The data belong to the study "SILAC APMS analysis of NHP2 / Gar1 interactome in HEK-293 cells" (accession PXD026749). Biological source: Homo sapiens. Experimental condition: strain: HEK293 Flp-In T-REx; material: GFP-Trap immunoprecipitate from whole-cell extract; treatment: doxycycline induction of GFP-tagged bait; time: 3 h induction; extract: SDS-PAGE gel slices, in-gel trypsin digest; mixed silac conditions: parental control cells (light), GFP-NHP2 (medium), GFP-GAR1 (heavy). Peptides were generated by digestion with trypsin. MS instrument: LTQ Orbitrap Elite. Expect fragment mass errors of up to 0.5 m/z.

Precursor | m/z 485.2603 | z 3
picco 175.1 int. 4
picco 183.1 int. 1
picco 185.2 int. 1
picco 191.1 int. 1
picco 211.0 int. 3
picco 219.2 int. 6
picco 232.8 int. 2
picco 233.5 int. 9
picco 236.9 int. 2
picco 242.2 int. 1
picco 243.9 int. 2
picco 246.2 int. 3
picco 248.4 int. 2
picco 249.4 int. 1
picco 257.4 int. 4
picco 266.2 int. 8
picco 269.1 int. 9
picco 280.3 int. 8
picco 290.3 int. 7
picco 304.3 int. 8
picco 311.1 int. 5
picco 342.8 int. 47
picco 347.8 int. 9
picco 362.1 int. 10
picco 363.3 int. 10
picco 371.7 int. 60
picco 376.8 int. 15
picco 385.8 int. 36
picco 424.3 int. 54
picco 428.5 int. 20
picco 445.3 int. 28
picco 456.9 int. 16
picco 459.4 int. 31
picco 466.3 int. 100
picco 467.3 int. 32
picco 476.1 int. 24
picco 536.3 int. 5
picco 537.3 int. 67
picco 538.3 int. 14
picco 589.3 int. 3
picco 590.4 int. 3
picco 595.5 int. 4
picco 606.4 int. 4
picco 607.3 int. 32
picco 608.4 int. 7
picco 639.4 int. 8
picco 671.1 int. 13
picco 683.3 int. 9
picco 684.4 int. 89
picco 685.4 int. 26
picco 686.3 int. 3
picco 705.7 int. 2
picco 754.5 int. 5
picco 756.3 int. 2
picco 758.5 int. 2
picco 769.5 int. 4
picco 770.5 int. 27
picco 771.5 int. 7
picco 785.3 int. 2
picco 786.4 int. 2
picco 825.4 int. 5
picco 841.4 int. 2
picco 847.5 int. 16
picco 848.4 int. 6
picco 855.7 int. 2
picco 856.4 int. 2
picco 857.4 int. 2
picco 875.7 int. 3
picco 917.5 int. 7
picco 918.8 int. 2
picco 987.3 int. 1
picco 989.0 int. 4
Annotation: 466.3 is y(4); 537.3 is y(5); 684.4 is y(6); 342.8 is y(6)^2; 847.5 is y(7); 424.3 is y(7)^2; 671.1 is y(11)^2; 246.2 is b(2); 607.3 is b(5); 304.3 is b(5)^2; 770.5 is b(6); 385.8 is b(6)^2; 917.5 is b(7); 459.4 is b(7)^2; 589.3 is b(5)-H2O; 590.4 is b(5)-NH3; 376.8 is b(6)-H2O^2; 467.3 is y(4) iso1; 538.3 is y(5) iso1; 608.4 is b(5) iso1; 685.4 is y(6) iso1; 771.5 is b(6) iso1; 848.4 is y(7) iso1
Possible sequences:
1. IK[Label:2H(4)]ETMYFAPSMK[Label:2H(4)] (prob. 99%)
Mods: a SILAC label on K2 and a SILAC label on K12
Formula: C66H96[2H]8N14O18S2
Theoretical neutral mass: 1452.7597 Da
Bonds covered: 6 of 11
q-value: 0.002
Protein: H/ACA ribonucleoprotein complex non-core subunit NAF1 (NAF1, Q96HR8)
Location: 269-280
Taxon: Homo sapiens
Observed mass: 1452.759 Da